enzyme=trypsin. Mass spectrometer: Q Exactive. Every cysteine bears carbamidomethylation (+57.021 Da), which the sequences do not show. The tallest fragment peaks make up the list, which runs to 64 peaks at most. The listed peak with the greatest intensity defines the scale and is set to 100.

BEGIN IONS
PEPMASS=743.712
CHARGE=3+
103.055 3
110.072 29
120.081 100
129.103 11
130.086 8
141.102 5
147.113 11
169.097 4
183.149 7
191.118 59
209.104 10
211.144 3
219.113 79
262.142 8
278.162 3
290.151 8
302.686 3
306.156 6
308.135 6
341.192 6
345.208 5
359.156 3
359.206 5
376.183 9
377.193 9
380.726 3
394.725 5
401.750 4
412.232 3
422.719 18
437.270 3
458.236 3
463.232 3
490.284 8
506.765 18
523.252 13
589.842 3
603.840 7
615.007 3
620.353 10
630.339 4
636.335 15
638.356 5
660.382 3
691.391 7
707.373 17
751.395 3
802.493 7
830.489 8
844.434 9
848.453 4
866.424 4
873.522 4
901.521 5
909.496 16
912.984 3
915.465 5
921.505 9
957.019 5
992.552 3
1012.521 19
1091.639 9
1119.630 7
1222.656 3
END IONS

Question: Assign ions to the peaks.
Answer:
| m/z | ion |
|---|---|
| 147.11 | y_1 |
| 262.14 | y_2 |
| 376.18 | y_3 |
| 523.25 | y_4 |
| 636.34 | y_5 |
| 707.37 | y_6 |
| 844.43 | y_7 |
| 422.72 | y_7++ |
| 915.47 | y_8 |
| 458.24 | y_8++ |
| 1012.52 | y_9 |
| 506.77 | y_9++ |
| 1222.66 | y_11 |
| 219.11 | b_2 |
| 290.15 | b_3 |
| 630.34 | b_6 |
| 129.10 | y_1-H2O |
| 130.09 | y_1-NH3 |
| 359.16 | y_3-NH3 |
| 921.51 | y_17-H3PO4++ |
| 957.02 | y_18-H3PO4++ |
| 992.55 | y_19-H3PO4++ |
| 909.50 | b_9-H3PO4 |
| 1119.63 | b_11-H3PO4 |
| 191.12 | a_2 |
| 141.10 | AP-CO internal |
| 169.10 | AP internal |
| 183.15 | PL-CO internal |
| 209.10 | AH internal |
| 211.14 | PL internal |
| 306.16 | PAH internal |
| 341.19 | PSR internal |
| 377.19 | PAHA internal |
| 412.23 | APSR internal |
| 110.07 | H immonium |
| 120.08 | F immonium |

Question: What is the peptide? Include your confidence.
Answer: FAAPSRPLS(ph)PLPAHALFNDK
ID confidence: firm

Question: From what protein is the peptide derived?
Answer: Probable ATP-citrate synthase subunit 1 (B14D6.310, Q8X097), residues 33 to 52.

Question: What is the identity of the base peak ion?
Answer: It is F immonium at m/z 120.081: the immonium ion of phenylalanine.

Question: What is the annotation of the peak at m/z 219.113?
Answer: m/z 219.113 is b_2: the first 2 residues (FA), charge 1+.

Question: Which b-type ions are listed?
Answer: b2, b3 and b6.